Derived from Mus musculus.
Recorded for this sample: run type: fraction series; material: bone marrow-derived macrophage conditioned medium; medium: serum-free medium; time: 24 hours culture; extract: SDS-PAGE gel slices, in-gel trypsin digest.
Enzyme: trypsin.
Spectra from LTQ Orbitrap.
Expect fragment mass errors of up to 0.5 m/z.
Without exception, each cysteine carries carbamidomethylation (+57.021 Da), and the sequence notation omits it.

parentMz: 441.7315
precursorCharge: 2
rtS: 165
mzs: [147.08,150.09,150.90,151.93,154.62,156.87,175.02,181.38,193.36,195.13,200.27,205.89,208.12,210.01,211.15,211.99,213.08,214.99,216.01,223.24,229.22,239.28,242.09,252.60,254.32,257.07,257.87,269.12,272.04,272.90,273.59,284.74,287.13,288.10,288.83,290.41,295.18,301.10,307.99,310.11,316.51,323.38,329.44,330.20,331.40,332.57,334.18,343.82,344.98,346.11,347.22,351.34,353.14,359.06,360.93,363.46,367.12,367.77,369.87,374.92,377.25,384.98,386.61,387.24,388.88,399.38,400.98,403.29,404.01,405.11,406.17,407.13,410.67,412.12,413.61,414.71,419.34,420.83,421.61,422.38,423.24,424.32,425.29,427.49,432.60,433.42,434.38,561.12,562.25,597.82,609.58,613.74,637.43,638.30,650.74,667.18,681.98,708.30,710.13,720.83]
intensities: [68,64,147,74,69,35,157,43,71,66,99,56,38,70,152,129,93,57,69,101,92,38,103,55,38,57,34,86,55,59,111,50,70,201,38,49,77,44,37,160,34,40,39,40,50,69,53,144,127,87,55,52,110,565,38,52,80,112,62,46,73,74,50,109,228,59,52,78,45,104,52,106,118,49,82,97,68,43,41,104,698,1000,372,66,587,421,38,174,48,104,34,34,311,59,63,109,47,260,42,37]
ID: TGGGGGHLAR
Confidence: very likely
Next best: n/a
Mass error: +1.9 ppm
Intensity explained: 20%
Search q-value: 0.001
Species: Mus musculus
Annotation: y1+ 175.02, y3+ 359.06, y7+ 667.18, b3+ 216.01, b5+ 330.20, b6+ 387.24, b8+ 637.43, b9+ 708.30, precursor-H2O++ 432.60, b8+ isotope 638.30